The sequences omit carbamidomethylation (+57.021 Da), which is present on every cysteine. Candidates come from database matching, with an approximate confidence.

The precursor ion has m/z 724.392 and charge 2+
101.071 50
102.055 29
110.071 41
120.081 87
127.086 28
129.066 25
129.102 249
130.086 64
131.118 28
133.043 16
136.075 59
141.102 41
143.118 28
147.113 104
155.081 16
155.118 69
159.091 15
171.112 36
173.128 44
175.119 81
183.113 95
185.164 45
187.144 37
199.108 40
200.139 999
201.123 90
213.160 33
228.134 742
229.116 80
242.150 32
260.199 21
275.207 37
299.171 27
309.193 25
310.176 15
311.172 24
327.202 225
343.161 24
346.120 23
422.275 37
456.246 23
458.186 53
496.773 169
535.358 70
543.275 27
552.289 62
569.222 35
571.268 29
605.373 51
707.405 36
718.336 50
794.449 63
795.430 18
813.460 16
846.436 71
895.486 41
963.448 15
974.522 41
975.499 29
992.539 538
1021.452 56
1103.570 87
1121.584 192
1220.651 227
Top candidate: NIVEPTSGDLFKK - 99%
PTMs: none
Molecular formula: C65H106N16O21
Share of listed intensity explained: 79%
Bonds covered: 9 of 12
Organism: Mus musculus
Stretches of unproven order: N1-I2, T6-S7, G8-D9
Fragment annotation: 147.11 y1, 275.21 y2, 422.28 y3, 535.36 y4, 707.41 y6, 895.49 y8, 992.54 y9, 496.77 y9++, 1121.58 y10, 1220.65 y11, 228.13 b2, 327.20 b3, 456.25 b4, 129.10 y1-H2O, 130.09 y1-NH3, 974.52 y9-H2O, 1103.57 y10-H2O, 552.29 y10-H2O++, 309.19 b3-H2O, 310.18 b3-NH3, 200.14 a2, 171.11 internal-PT-CO, 185.16 internal-IV-CO, 199.11 internal-PT, 201.12 internal-VE-CO, 213.16 internal-IV, 229.12 internal-VE, 343.16 internal-PTSG, 458.19 internal-PTSGD, 571.27 internal-PTSGDL, 102.06 imm E, 120.08 imm F

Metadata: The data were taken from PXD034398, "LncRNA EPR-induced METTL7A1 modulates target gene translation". Organism: Mus musculus. Protease for the digest: trypsin. The data come from Q Exactive.